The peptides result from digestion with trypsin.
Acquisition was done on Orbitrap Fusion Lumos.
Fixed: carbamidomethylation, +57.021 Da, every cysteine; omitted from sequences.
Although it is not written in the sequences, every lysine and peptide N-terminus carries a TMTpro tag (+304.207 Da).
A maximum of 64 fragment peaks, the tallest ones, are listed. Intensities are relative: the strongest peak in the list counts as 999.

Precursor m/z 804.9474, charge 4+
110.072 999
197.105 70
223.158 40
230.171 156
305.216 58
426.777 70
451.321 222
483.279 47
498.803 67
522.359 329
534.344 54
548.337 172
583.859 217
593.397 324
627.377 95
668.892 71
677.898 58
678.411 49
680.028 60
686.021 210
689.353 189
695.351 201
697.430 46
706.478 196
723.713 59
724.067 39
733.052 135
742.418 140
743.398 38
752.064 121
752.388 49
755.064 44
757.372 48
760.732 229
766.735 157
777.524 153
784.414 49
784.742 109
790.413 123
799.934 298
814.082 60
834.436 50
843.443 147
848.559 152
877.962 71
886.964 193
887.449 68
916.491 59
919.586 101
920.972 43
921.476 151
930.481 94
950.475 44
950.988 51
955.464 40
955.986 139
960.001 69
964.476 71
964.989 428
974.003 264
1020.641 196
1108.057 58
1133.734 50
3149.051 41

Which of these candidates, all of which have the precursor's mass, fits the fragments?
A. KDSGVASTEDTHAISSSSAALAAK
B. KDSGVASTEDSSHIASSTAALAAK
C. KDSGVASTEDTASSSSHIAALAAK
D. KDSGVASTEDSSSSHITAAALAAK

D; KDSGVASTEDSSSSHITAAALAAK. Totals of matched b and y ions: 16 for A, 18 for B, 16 for C and 26 for D.

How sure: firm, 99%
Fragment annotation:
110.072: immonium H
305.216: tag ion
426.777: b2^2
451.321: y1
498.803: b4^2
522.359: y2
548.337: b5^2
583.859: b6^2
593.397: y3
627.377: b7^2
668.892: b8-H2O^2
677.898: b8^2
695.351: b15^3
706.478: y4
733.052: b16^3
742.418: b9^2
766.735: b17^3
777.524: y5
790.413: b18^3
799.934: b10^2
814.082: b19^3
834.436: b11-H2O^2
843.443: b11^2
848.559: y6
877.962: b12-H2O^2
886.964: b12^2
919.586: y7
921.476: b13-H2O^2
930.481: b13^2
964.989: b14-H2O^2
974.003: b14^2
1020.641: y8
1133.734: y9